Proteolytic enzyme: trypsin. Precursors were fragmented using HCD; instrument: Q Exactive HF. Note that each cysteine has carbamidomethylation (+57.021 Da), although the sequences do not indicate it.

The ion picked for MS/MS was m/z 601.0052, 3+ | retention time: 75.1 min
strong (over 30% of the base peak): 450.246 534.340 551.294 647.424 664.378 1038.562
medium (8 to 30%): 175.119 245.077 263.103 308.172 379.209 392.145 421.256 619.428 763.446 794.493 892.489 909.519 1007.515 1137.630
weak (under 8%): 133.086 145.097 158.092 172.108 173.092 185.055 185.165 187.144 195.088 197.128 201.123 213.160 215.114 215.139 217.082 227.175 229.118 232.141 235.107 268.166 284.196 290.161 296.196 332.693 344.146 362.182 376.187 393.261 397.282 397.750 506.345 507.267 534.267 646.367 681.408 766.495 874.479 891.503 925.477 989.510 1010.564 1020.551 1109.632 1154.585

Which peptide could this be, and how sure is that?
HGILLIFDEVITAFGR
Confidence: 99%
Not ruled out: none

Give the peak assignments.
551.294 is y5 | 664.378 is y6 | 647.424 is b6 | 534.340 is b5 | 1038.562 is b9 | 450.246 is y4 | 763.446 is y7 | 263.103 is FD internal | 909.519 is b8 | 379.209 is y3 | 245.077 is DE internal | 421.256 is b4 | 1137.630 is b10 | 794.493 is b7 | 1007.515 is y9 | 892.489 is y8 | 175.119 is y1 | 392.145 is FDE internal | 308.172 is b3 | 619.428 is a6 | 232.141 is y2 | 362.182 is y3-NH3 | 506.345 is a5 | 195.088 is b2 | 185.165 is VI-CO internal | 1154.585 is y10 | 215.139 is IT internal | 1010.564 is a9 | 187.144 is IT-CO internal | 215.114 is y2-NH3 | 217.082 is DE-CO internal | 344.146 is DEV internal | 158.092 is y1-NH3 | 376.187 is IFD internal | 1109.632 is a10 | 213.160 is VI internal | 646.367 is y6-H2O | 397.750 is b7²⁺ | 201.123 is EV-CO internal | 397.282 is GILL internal | 332.693 is y6²⁺ | 197.128 is IT-H2O internal | 1020.551 is b9-H2O | 173.092 is TA internal | 229.118 is EV internal | 235.107 is FD-CO internal | 145.097 is TA-CO internal | 874.479 is y8-H2O | 534.267 is y5-NH3 | 284.196 is GIL internal | 290.161 is b3-H2O | 227.175 is IL internal | 393.261 is a4 | 989.510 is y9-H2O | 766.495 is a7 | 891.503 is b8-H2O